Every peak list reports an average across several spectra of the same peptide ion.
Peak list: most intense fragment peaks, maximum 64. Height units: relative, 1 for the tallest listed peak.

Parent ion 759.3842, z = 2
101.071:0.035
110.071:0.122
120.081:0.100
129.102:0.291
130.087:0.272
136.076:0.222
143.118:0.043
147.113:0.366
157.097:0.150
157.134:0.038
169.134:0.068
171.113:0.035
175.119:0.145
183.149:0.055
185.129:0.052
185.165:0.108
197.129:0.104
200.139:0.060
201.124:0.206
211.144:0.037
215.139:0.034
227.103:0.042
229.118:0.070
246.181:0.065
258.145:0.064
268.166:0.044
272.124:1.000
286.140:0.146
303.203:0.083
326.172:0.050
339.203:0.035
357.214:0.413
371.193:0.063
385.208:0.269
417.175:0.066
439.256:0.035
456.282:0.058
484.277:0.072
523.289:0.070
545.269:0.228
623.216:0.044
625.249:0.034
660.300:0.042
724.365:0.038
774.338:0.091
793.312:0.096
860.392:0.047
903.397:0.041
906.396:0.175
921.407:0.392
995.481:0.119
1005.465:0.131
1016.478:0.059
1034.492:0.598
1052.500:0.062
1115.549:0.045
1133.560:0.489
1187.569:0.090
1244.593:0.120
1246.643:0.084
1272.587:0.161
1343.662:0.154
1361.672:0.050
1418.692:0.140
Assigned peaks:
b3: 272.124
y9: 1034.492
y10: 1133.560
a4: 357.214
y8: 921.407
y1: 147.113
a2: 129.102
y1-17: 130.087
b4: 385.208
imm(Y): 136.076
int(DI-28): 201.124
b12: 1272.587
y12-18: 1343.662
b2: 157.097
int(GDI): 286.140
y13: 1418.692
a12: 1244.593
b9: 995.481
imm(F): 120.081
y7: 774.338
y11: 1246.643
y3: 303.203
b5: 484.277
int(DI): 229.118
y5: 523.289
y2: 246.181
b10: 1052.500
y9-18: 1016.478
a5: 456.282
y12: 1361.672
y10-18: 1115.549
y6: 660.300
y8-18: 903.397
Top candidate: VGDIVIFNDGYGVK plus a sodium ion in place of a proton (+21.982 Da), site not determined
Reliability: 99%
Source protein: Co-chaperonin GroES (groES, P0A6F9)
Protein positions: 61-74

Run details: Species of origin: Escherichia coli. Fragmentation technique: HCD.